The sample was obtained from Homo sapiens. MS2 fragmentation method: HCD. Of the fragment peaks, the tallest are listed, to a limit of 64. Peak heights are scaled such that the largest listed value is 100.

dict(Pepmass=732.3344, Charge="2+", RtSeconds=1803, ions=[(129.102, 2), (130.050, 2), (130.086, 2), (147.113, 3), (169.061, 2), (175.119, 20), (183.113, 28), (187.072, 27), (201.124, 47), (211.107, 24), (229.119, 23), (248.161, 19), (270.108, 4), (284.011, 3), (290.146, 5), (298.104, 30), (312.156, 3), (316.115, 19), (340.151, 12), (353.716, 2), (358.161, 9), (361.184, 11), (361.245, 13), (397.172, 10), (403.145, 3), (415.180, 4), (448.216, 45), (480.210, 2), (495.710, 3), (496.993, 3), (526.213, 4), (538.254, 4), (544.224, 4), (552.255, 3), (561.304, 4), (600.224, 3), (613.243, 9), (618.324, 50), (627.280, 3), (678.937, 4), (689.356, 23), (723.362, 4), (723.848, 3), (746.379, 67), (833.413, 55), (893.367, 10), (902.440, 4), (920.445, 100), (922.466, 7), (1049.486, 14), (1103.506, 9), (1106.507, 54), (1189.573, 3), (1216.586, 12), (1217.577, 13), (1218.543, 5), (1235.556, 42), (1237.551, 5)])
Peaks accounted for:
- y1 +R, 175.119
- y2 +D, 290.146
- y3 +A, 361.184
- y4 +S, 448.216
- y5 +L, 561.304
- y6 +G, 618.324
- y7 +A, 689.356
- y8 +G, 746.379
- y9 +S, 833.413
- y10 +S, 920.445
- y11 +E, 1049.486
- y12 +G, 1106.507
- y13 +E, 1235.556
- b2 +EV, 229.119
- b3 +E, 358.161
- b4 +G, 415.180
- b5 +E, 544.224
- y10-18, 902.440
- b2-18, 211.107
- b3-18, 340.151
- b4-18, 397.172
- b5-18, 526.213
- b6-18, 613.243
- a2, 201.124
- internal EG-18, 169.061
- internal EG, 187.072
- internal EGE-18, 298.104
- internal EGE, 316.115
- internal EGES, 403.145
Possible sequences:
#1 EVEGESSGAGLSADR	high, 99%
Elemental formula: C57H94N18O27
Calculated monoisotopic mass: 1462.6536 Da
Mass error: +0.5 ppm
Share of listed intensity explained: 80%
Protein: Engulfment and cell motility protein 3 (ELMO3, Q96BJ8)
Observed mass: 1462.654 Da
Order taken from the database: E1-V2